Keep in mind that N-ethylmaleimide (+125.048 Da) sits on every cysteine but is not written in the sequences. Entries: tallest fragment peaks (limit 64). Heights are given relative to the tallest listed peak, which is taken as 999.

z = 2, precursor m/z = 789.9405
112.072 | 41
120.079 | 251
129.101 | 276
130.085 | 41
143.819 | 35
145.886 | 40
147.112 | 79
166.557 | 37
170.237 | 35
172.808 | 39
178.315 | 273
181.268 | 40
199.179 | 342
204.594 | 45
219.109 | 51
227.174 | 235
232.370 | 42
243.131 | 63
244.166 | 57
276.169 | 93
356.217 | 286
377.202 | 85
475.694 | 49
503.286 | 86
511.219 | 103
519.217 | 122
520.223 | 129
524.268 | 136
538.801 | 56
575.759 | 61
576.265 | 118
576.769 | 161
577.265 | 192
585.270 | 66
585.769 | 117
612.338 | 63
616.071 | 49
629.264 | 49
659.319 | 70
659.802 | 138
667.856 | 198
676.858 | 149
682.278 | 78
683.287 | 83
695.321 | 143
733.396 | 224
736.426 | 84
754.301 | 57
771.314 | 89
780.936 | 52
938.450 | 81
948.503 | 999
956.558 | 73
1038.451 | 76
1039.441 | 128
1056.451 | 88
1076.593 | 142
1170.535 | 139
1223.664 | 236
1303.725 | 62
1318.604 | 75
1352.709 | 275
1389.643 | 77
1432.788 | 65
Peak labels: y1 +K (147.112), y3 +TE (377.202), y4 +F (524.268), y6 +IV (736.426), y8 +PD (948.503), y9 +K (1076.593), y9++ (538.801), y10 +F (1223.664), y10++ (612.338), y11 +E (1352.709), y11++ (676.858), y12++ +I (733.396), b2 +II (227.174), b3 +E (356.217), b4 +F (503.286), b8 (956.558), b11 +VFT (1303.725), b12 +E (1432.788), y1-H2O (129.101), y1-NH3 (130.085), y11-H2O++ (667.856), a2 (199.179), p-H2O++ (780.936), int. IE (243.131), int. FK (276.169), imm(F) (120.079)
ID: IIEFKPDIVFTEK [0.99]
PTMs: none | Chemical formula: C76H119N15O21 | Calculated monoisotopic mass: 1577.8705 Da | Mass error: -2.6 ppm | Bonds covered: 11 of 12 | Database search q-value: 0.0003 | Measured neutral mass: 1577.866 Da | Order taken from the database: P6-D7

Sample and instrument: The study covers Yarrowia lipolytica and Rhodotorula toruloides. Recorded for this sample: strain: IFO0880; material: cells; method: label-free data-dependent acquisition, Orbitrap Fusion Lumos. Cleaved with trypsin. Fragmentation by HCD.